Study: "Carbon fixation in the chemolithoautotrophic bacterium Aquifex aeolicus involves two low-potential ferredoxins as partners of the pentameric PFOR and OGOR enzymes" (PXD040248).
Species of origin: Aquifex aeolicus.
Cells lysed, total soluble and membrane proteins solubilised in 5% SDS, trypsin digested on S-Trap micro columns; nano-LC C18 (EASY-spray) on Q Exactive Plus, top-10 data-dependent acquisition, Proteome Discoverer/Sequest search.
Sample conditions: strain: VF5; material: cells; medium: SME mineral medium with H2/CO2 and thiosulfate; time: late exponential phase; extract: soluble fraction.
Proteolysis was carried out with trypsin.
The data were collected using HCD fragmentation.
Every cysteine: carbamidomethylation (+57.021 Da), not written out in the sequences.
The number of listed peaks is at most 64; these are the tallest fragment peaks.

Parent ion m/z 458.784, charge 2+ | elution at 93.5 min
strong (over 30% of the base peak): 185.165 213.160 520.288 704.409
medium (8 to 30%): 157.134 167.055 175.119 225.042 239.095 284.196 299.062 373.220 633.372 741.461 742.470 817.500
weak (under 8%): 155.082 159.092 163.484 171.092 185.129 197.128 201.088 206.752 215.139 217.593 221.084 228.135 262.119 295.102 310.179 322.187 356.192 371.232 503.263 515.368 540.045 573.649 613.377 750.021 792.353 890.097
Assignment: VLAIFPTR
How sure: firm, 99%
Calculated monoisotopic mass: 915.5542 Da
Share of listed intensity explained: 64%
Bonds covered: 6 of 7
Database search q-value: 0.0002
Protein match: Reverse gyrase 2 (rgy2, O67226)
Position in protein: 120-127
Taxon: Aquifex aeolicus
Observed mass: 915.553 Da
Order not fixed by the main ion series: P6-T7
Peak annotations: 157.134 -> int. LA-CO, 175.119 -> y1, 185.129 -> int. LA, 185.165 -> a2, 213.160 -> b2, 284.196 -> b3, 356.192 -> y3-NH3, 373.220 -> y3, 503.263 -> y4-NH3, 520.288 -> y4, 633.372 -> y5, 704.409 -> y6, 817.500 -> y7